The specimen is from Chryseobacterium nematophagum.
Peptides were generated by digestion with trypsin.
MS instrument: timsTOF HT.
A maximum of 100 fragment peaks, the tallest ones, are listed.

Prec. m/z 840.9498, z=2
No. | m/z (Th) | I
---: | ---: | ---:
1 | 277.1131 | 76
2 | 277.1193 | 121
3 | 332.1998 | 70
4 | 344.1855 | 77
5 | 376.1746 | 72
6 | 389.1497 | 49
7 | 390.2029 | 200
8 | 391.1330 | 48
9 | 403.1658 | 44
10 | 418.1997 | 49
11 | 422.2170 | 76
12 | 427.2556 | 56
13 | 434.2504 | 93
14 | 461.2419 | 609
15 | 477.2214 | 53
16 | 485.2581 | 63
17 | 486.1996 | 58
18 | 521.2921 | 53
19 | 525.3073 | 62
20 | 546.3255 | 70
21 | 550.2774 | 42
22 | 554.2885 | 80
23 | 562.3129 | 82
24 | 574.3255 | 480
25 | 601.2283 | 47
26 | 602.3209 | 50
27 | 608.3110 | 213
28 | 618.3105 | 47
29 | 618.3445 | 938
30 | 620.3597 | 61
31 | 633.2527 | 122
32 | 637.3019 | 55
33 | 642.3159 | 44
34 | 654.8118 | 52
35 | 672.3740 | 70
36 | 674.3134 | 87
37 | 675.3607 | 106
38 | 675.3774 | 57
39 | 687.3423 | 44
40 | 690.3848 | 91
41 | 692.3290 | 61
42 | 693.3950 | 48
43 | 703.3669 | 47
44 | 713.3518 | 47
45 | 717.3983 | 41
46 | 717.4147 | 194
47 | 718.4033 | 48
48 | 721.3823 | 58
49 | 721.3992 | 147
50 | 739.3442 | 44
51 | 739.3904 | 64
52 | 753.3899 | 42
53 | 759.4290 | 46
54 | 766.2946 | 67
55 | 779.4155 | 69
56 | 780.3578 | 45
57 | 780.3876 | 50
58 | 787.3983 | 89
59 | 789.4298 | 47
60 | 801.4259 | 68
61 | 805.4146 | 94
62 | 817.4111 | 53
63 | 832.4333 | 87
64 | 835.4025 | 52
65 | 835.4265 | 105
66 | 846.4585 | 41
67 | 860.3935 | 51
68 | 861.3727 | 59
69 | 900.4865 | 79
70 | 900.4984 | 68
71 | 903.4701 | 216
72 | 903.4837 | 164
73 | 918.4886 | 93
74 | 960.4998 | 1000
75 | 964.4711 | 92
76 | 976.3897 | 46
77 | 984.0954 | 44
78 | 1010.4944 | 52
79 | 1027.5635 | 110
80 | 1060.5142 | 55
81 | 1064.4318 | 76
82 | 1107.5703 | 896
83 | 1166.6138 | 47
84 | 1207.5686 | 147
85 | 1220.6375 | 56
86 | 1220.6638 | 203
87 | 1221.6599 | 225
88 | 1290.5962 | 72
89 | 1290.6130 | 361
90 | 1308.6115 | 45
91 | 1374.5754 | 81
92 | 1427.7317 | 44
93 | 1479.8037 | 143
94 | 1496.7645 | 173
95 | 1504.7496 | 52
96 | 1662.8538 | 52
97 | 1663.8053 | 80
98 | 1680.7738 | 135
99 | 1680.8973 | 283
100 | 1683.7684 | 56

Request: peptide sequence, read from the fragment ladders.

Neutral precursor mass: 1679.885 Da, from m/z 840.9498 at charge 2+.

The y series goes from the C-terminus, and its starting value is water plus a proton (19.018):
y ion 422.2170: +403.1992 = a gap of unknown composition
y ion 521.2921: +99.0751 = V
y ion 618.3445: +97.0524 = P
y ion 717.4147: +99.0702 = V
y ion 846.4585: +129.0438 = E
y ion 903.4837: +57.0252 = G
y ion 960.4998: +57.0161 = G
y ion 1107.5703: +147.0705 = F
y ion 1220.6638: +113.0935 = L/I
y ion 1496.7645: +276.1007 = possibly E + F (order not shown)
Difference between MH+ and the last y ion: 184.13 = possibly A + L/I (order not shown)

For the b series, read from the N-terminus and start from a proton (1.007):
b ion 332.1998: +331.1925 = a gap of unknown composition
b ion 461.2419: +129.0421 = E
b ion 574.3255: +113.0836 = L/I
b ion 721.3992: +147.0737 = F
b ion 835.4265: +114.0273 = a gap consistent with N, or G + G
b ion 964.4711: +129.0446 = E

The complement of y 1496.7645 lies 147.06 from b 332.1998: F

That gives (184.13 Da)FELFGGEVPV(403.1992 Da); these steps do not settle the rest. Mass does not tell L from I, so L stands for either.

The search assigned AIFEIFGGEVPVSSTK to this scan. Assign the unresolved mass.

184.13 = AI (calculated 184.121)
403.1992 = SSTK (calculated 403.207)
Peptide mass: 1679.877 Da (calculated).

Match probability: 99%
Assigned peaks: 960.4998 = y10 | 618.3445 = y6 | 1107.5703 = y11 | 461.2419 = b4 | 574.3255 = b5 | 1680.8973 = parent | 1221.6599 = y12 iso1 | 1220.6638 = y12 | 390.2029 = int. IFE | 717.4147 = y7 | 1496.7645 = y14 | 903.4837 = y9 | 721.3992 = b6 | 277.1193 = int. FE | 675.3607 = y13^2+ | 835.4265 = b8 | 805.4146 = y15^2+ | 964.4711 = b9 | 832.4333 = parent-NH3^2+ | 554.2885 = y11^2+ | 422.2170 = y4 | 332.1998 = b3 | 546.3255 = a5 | 521.2921 = y5 | 817.4111 = b8-H2O | 602.3209 = y12-NH3^2+ | 693.3950 = a6 | 846.4585 = y8